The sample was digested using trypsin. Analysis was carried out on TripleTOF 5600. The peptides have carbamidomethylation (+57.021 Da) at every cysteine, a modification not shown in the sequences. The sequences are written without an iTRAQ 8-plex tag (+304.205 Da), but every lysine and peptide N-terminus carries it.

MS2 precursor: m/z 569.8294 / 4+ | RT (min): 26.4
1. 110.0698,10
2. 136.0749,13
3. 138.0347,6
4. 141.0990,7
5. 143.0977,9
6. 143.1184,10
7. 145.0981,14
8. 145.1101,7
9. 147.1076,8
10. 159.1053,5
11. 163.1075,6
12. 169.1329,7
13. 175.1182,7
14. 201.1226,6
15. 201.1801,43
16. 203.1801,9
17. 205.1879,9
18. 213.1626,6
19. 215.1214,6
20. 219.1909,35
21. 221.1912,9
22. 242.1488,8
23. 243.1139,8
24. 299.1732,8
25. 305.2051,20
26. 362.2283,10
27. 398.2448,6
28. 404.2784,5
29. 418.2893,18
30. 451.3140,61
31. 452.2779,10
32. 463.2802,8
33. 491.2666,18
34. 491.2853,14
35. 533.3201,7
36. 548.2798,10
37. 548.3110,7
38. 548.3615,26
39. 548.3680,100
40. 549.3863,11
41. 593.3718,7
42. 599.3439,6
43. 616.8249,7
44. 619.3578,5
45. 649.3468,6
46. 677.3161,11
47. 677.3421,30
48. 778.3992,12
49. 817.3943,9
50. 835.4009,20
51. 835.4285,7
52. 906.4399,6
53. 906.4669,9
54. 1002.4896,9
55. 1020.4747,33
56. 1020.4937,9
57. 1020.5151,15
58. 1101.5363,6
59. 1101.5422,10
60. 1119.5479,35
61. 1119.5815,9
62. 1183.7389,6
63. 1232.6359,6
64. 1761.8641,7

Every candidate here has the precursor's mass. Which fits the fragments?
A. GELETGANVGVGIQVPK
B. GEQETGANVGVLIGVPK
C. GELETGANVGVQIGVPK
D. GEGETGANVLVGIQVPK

Answer: D

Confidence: 0.99
Ion assignments:
- 362.2283: b1
- 451.3140: y1
- 463.2802: a2
- 491.2853: b2
- 548.3680: y2
- 649.3468: a4
- 677.3421: b4
- 778.3992: b5
- 817.3943: b6-H2O
- 835.4009: b6
- 906.4399: b7
- 1002.4896: b8-H2O
- 1020.4937: b8
- 1101.5422: b9-H2O
- 1119.5479: b9
- 1232.6359: b10